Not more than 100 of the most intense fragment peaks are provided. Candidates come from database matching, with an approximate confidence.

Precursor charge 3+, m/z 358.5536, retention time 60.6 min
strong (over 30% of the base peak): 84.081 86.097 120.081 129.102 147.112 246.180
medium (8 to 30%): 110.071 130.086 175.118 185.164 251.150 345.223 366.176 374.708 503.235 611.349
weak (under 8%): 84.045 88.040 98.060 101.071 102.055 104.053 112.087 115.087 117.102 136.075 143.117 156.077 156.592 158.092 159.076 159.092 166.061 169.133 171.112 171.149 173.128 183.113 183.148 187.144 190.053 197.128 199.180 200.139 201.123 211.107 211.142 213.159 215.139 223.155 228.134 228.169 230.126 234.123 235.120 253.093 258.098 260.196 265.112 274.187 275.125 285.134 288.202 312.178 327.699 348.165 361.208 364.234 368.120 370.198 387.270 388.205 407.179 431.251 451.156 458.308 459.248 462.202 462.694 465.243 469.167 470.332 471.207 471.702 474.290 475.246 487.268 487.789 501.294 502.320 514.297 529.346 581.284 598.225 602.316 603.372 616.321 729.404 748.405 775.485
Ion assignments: [(147.112, "y1"), (246.180, "y2"), (361.208, "y3"), (474.290, "y4"), (611.349, "y5"), (748.405, "y6"), (374.708, "y6(2+)"), (431.251, "y7(2+)"), (487.789, "y8(2+)"), (213.159, "b2"), (129.102, "y1-H2O"), (130.086, "y1-NH3"), (228.169, "y2-H2O"), (185.164, "a2"), (364.234, "internal-LLH"), (366.176, "internal-HLD"), (388.205, "internal-LHH"), (465.243, "internal-HLDV"), (501.294, "internal-LLHH"), (503.235, "internal-HHLD"), (84.081, "imm. K-NH3"), (86.097, "imm. L/I"), (88.040, "imm. D"), (110.071, "imm. H")]
ID: VLLHHLDVK
Assignment confidence: 99%
Precursor mass error: -0.3 ppm; Backbone bonds with an ion: 8 of 8; Protein: Neural cell adhesion molecule L1 (L1cam, P11627)
Further peaks fit a co-eluting peptide: DHDTFLAVR, charge 3, m/z 358.52; its peaks: y1 175.118, b2 253.093, y2 274.187, y3 345.223, b3 368.120, y4 458.308, b4 469.167

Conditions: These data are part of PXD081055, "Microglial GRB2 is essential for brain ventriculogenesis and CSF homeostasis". The sample was taken from Mus musculus. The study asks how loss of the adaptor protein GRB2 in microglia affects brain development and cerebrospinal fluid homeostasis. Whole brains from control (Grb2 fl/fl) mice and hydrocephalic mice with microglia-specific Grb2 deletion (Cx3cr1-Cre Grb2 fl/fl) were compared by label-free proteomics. The sample: material: whole brain; genotype: microglia-specific Grb2 knockout (Cx3cr1-Cre Grb2 fl/fl); health: hydrocephalus. The digestion used trypsin. Tandem mass spectra were obtained on Q Exactive Plus by means of HCD fragmentation.